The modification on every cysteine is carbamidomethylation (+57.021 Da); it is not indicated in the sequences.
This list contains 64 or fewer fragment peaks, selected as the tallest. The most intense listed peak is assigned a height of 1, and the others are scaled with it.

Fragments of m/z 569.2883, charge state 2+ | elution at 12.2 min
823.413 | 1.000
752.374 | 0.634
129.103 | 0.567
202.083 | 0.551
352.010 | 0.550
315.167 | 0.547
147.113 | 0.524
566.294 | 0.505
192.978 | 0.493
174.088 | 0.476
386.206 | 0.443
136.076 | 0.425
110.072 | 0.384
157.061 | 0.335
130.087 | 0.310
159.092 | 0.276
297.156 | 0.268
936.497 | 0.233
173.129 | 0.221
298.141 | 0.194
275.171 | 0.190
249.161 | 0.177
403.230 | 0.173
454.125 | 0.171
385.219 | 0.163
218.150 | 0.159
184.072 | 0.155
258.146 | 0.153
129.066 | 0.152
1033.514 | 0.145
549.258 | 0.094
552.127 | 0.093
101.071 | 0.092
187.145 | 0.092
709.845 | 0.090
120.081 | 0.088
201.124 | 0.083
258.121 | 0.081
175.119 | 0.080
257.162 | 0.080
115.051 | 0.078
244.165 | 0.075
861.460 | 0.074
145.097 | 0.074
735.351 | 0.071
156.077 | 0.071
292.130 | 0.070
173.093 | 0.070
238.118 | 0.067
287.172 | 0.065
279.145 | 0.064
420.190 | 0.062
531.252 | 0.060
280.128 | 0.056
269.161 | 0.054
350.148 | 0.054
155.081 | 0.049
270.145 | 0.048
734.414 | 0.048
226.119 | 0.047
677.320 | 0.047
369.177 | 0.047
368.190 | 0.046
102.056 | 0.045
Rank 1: SNLAWYQQK
Match probability: 0.99
Alternative assignments: none in contention
Mods: none; Theoretical neutral mass: 1136.5615 Da; Precursor error: +0.5 ppm; Share of listed intensity explained: 66%
Matched peaks:
823.413 | 1.000 (y6)
752.374 | 0.634 (y5)
129.103 | 0.567 (y1-H2O)
202.083 | 0.551 (b2)
352.010 | 0.550 (none)
315.167 | 0.547 (b3)
147.113 | 0.524 (y1)
566.294 | 0.505 (y4)
192.978 | 0.493 (none)
174.088 | 0.476 (a2)
386.206 | 0.443 (b4)
136.076 | 0.425 (imm. Y)
110.072 | 0.384 (none)
157.061 | 0.335 (none)
130.087 | 0.310 (y1-NH3)
159.092 | 0.276 (imm. W)
297.156 | 0.268 (b3-H2O)
936.497 | 0.233 (y7)
173.129 | 0.221 (none)
298.141 | 0.194 (b3-NH3)
275.171 | 0.190 (y2)
249.161 | 0.177 (none)
403.230 | 0.173 (y3)
454.125 | 0.171 (none)
385.219 | 0.163 (y3-H2O)
218.150 | 0.159 (none)
184.072 | 0.155 (b2-H2O)
258.146 | 0.153 (y2-NH3)
129.066 | 0.152 (none)
1033.514 | 0.145 (y8-NH3)
549.258 | 0.094 (none)
552.127 | 0.093 (none)
101.071 | 0.092 (imm. Q)
187.145 | 0.092 (none)
709.845 | 0.090 (none)
120.081 | 0.088 (none)
201.124 | 0.083 (none)
258.121 | 0.081 (none)
175.119 | 0.080 (none)
257.162 | 0.080 (y2-H2O)
115.051 | 0.078 (none)
244.165 | 0.075 (none)
861.460 | 0.074 (none)
145.097 | 0.074 (none)
735.351 | 0.071 (b6)
156.077 | 0.071 (none)
292.130 | 0.070 (int. YQ)
173.093 | 0.070 (none)
238.118 | 0.067 (none)
287.172 | 0.065 (a3)
279.145 | 0.064 (none)
420.190 | 0.062 (int. YQQ)
531.252 | 0.060 (none)
280.128 | 0.056 (none)
269.161 | 0.054 (none)
350.148 | 0.054 (int. WY)
155.081 | 0.049 (none)
270.145 | 0.048 (none)
734.414 | 0.048 (none)
226.119 | 0.047 (none)
677.320 | 0.047 (none)
369.177 | 0.047 (b4-NH3)
368.190 | 0.046 (b4-H2O)
102.056 | 0.045 (none)

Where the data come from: Organism(s): Homo sapiens. Conditions of this sample: material: serum. Which fragmentation method? HCD.